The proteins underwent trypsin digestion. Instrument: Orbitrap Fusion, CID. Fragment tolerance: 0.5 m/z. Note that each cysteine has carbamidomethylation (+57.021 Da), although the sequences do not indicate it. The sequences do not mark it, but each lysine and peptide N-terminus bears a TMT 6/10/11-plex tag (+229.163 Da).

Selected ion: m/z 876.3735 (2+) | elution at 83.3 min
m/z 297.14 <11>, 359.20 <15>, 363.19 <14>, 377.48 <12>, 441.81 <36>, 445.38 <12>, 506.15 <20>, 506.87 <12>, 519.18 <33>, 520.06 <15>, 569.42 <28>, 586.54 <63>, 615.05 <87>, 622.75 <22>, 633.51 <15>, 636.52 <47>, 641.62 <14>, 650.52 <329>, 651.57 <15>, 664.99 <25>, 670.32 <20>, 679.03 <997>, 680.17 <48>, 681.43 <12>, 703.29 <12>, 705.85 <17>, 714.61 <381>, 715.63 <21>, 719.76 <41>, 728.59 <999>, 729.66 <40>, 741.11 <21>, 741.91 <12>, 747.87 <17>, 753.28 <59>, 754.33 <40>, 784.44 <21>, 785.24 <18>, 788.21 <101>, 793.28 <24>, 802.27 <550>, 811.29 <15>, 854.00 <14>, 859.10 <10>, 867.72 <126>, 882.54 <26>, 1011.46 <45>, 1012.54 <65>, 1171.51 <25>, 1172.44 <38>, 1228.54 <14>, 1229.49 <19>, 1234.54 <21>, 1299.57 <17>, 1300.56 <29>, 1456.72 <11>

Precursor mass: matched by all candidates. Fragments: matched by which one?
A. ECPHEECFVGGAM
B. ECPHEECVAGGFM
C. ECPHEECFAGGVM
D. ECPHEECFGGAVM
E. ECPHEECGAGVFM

ECPHEECGAGVFM (E). Count of matched b and y ions: 10 for A, 12 for B, 11 for C, 11 for D and 17 for E.

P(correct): 0.99
Assigned peaks:
m/z 519.18: b2+
m/z 520.06: b2+ M+1
m/z 615.05: b8++
m/z 650.52: b9++
m/z 679.03: b10++
m/z 728.59: b11++
m/z 753.28: b4+
m/z 802.27: b12++
m/z 867.72: p-H2O++
m/z 882.54: b5+
m/z 1011.46: b6+
m/z 1171.51: b7+
m/z 1228.54: b8+
m/z 1299.57: b9+